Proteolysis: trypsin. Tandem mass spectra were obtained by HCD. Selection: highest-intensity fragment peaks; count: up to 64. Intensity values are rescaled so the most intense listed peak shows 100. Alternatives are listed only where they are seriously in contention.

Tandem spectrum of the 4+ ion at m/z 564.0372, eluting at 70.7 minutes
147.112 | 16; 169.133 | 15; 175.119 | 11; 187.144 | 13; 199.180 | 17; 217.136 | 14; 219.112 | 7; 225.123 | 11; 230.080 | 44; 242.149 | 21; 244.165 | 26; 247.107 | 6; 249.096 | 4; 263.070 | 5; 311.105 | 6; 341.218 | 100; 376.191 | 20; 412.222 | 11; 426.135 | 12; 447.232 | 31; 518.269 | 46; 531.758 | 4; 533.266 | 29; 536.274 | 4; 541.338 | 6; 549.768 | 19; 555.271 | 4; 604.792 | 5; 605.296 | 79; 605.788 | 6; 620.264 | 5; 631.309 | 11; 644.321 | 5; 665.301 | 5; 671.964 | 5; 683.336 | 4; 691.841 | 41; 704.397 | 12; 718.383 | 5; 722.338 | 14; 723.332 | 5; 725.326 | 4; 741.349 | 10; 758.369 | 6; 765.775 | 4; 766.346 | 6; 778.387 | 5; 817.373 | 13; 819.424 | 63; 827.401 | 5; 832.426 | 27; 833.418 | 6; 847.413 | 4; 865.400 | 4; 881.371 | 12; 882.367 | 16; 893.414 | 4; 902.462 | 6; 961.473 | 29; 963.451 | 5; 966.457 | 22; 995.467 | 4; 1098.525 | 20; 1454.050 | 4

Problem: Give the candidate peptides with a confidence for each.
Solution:
#1 LQSTVDNLGVQHENISAANSR 99%

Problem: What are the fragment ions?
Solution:
175.12 y1
376.19 y3
447.23 y4
518.27 y5
605.30 y6
718.38 y7
832.43 y8
961.47 y9
1098.53 y10
549.77 y10^2+
691.84 y13^2+
242.15 b2
644.32 b6
758.37 b7
604.79 y11-H2O^2+
683.34 y13-NH3^2+
225.12 b2-NH3
412.22 b4-H2O
741.35 b7-NH3

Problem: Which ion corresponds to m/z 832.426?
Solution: The signal at m/z 832.426 corresponds to y8, namely the last 8 residues (NISAANSR), charge 1+.

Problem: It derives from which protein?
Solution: Flagellin (AZI85_04615, A0A150WIK1, Bdellovibrio bacteriovorus), residues 215 to 235 (other genes whose proteins hold it: 1).